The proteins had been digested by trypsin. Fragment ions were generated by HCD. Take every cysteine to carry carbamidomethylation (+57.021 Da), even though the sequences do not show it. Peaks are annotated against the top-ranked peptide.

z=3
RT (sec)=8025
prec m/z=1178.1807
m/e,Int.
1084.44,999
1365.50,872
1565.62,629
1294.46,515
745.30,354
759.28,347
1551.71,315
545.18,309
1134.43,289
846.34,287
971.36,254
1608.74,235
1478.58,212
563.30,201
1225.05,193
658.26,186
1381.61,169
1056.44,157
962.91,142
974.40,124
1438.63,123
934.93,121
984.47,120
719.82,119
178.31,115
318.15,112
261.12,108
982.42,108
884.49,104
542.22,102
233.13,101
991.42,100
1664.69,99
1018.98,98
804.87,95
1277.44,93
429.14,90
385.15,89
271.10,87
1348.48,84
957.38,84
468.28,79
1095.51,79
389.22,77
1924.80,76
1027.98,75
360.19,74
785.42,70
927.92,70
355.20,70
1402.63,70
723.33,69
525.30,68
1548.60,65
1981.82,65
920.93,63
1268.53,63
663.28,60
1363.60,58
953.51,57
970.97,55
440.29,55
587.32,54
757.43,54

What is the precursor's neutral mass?
Evaluating 3 × (m/z − 1.00728) gives 3531.520 Da.

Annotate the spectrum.
y(2) (271.10); y(3) (385.15); y(4) (545.18); y(5) (658.26); y(6) (745.30); y(7) (846.34); y(8) (974.40); y(9) (1134.43); y(10) (1294.46); y(11) (1365.50); y(12) (1478.58); y(13) (1565.62); y(14) (1664.69); y(16) (1924.80); y(16) 2+ (962.91); y(17) (1981.82); y(17) 2+ (991.42); y(22) 2+ (1225.05); b(3) (429.14); b(4) (542.22); b(6) (759.28); b(8) (971.36); b(9) (1084.44); b(11) (1268.53); b(12) (1381.61); b(13) (1438.63); b(13) 2+ (719.82); b(14) (1551.71); b(15) (1608.74); b(15) 2+ (804.87); b(17) 2+ (934.93); b(18) 2+ (984.47); b(19) 2+ (1027.98); y(8)-NH3 (957.38); y(10)-NH3 (1277.44); y(11)-NH3 (1348.48); y(13)-NH3 (1548.60); b(12)-H2O (1363.60); b(19)-H2O 2+ (1018.98); a(9) (1056.44); int(PY-CO) (233.13); int(PY) (261.12); int(GPY) (318.15); int(PSLG) (355.20); int(PYV) (360.19); int(PSLGL) (468.28); int(PSLGLG) (525.30)

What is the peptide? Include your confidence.
MCHIGCPDIPSLGLGPYVSIACCQTSLCNHD
Reliability: 0.99

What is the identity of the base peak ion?
That peak, m/z 1084.44, is b(9): the first 9 residues (MCHIGCPDI), charge 1+.

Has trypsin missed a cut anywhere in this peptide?
Zero missed sites.

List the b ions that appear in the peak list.
b3, b4, b6, b8, b9, b11, b12, b13, b14, b15, b17, b18 and b19.